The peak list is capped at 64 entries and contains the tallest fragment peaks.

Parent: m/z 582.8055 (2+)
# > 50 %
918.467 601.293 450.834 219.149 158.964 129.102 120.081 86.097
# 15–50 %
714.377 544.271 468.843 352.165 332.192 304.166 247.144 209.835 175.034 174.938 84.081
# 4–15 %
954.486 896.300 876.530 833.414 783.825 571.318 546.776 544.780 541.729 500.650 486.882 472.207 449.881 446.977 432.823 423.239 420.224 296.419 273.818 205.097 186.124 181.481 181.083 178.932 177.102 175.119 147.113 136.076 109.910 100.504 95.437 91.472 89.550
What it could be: {"VFGFLGPN[+0.9840]GAGK": "very high, 98%"}
Bond coverage: 7 of 11 | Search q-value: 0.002 | Organism: Nitrososphaera viennensis | Order not shown by the fragments: V1-F2, P7-N8, G9-G11
Fragment matches:
147.11 → y1
332.19 → y4
544.27 → y6
601.29 → y7
714.38 → y8
918.47 → y10
247.14 → b2
304.17 → b3
833.41 → b8
129.10 → y1-18
186.12 → y2-18
219.15 → a2
177.10 → int(FG-28)
205.10 → int(FG)
352.17 → int(FGF)
84.08 → imm(K-17)
86.10 → imm(L/I)
120.08 → imm(F)

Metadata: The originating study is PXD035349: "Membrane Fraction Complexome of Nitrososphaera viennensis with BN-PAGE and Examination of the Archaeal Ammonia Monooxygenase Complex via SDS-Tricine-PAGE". Sample organism: Nitrososphaera viennensis EN76. Membrane fractions were isolated by ultracentrifugation, solubilised with DDM and separated by 3-12% BN-PAGE or 15% SDS-Tricine-PAGE. Gel bands were reduced, alkylated and digested with trypsin, chymotrypsin or GluC, then desalted on C18 StageTips. Analysis by nanoLC-MS/MS on a Q Exactive HF-X with HCD. The sample: strain: EN76; material: membrane fraction; medium: freshwater medium with ammonium chloride and pyruvate; setting: continuous bioreactor culture; extract: n-dodecyl-beta-D-maltoside solubilised membrane proteins, gel bands. The enzyme used for digestion was trypsin. The peak lists were processed by MaxQuant, which moves fragments of known charge to their 1+ m/z.